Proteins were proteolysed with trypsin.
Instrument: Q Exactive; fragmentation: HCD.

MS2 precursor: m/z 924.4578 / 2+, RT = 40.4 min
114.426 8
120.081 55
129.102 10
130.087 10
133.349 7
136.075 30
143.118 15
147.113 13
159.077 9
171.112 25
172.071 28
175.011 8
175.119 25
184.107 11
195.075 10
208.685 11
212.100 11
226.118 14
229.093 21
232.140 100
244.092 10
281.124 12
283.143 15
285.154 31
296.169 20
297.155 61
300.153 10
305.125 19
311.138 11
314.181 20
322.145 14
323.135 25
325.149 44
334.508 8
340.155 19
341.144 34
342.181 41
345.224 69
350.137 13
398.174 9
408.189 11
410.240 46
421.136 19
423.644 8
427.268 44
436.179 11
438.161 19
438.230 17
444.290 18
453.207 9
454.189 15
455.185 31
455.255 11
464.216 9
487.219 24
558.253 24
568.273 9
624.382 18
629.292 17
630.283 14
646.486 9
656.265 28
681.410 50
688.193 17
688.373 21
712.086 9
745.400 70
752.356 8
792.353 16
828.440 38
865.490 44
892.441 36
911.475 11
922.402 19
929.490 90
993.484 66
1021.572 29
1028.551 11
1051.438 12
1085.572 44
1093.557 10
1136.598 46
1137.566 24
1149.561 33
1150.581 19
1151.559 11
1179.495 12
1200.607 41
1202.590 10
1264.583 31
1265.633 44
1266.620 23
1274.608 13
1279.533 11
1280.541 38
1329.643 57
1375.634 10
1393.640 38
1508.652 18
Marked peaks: a2 = 143.118; b2 = 171.112; y1 = 175.119; internal GNG = 229.093; y2 = 232.140; b3 = 285.154; internal GLE = 300.153; a4 = 314.181; b4-NH3 = 325.149; b4 = 342.181; y3 = 345.224; y4-NH3 = 427.268; b5-NH3 = 438.230; y4 = 444.290; b5 = 455.255; y6-CH4SO = 624.382; y6 = 688.373; y7 = 745.400; y8-CH4SO = 828.440; y8 = 892.441; y9-CH4SO = 929.490; y9 = 993.484; y10-CH4SO = 1028.551; y11-CH4SO = 1085.572; y11 = 1149.561; y12-CH4SO = 1200.607; y12 = 1264.583; y13-CH4SO = 1329.643; y13-H2O = 1375.634; y13 = 1393.640
Candidate: LGNGLEDGVTM[+15.9949]GPM[+15.9949]VLGR, very high, 99%
Modified residues: oxidation on M11 and oxidation on M14 | Chemical formula: C76H130N22O27S2 | Calculated monoisotopic mass: 1846.8917 Da | Error: +5.0 ppm | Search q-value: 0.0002 | Observed mass: 1846.901 Da | Order not fixed by the main ion series: L1-G2, G8-V9, P13-M14